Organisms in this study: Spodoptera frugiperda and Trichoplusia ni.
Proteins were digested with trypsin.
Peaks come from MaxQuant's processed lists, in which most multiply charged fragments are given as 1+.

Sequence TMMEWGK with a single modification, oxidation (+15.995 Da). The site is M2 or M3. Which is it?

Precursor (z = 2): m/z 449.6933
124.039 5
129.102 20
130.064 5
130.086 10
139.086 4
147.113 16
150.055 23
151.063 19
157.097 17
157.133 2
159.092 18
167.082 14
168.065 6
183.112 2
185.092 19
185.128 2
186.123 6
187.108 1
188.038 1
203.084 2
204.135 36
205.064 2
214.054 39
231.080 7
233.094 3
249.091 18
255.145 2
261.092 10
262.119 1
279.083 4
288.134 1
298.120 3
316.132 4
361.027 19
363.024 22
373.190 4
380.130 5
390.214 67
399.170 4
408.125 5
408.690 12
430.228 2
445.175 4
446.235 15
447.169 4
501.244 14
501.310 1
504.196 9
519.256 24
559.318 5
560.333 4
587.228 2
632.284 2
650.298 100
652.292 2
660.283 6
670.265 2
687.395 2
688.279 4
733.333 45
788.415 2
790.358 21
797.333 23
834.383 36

The modification sits at M2, so the peptide is TM[Oxidation]MEWGK. A fit to b2 at 249.091 and y5 at 650.298 is obtained with M2 and not with M3.

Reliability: high, 99%
Peak identities:
129.102  y1-H2O
130.086  y1-NH3
147.113  y1
159.092  Imm-W
185.092  b2-CH4SO
186.123  y2-H2O
187.108  y2-NH3
204.135  y2
231.080  b2-H2O
233.094  internal-ME-CO
249.091  b2
261.092  internal-ME
279.083  internal-M[Oxidation]M
316.132  b3-CH4SO
373.190  y3-NH3
380.130  b3
390.214  y3
399.170  y6^2+
408.125  internal-M[Oxidation]ME
445.175  b4-CH4SO
447.169  internal-MEW
501.244  y4-H2O
519.256  y4
632.284  y5-H2O
650.298  y5
688.279  b6-CH4SO
733.333  y6-CH4SO
797.333  y6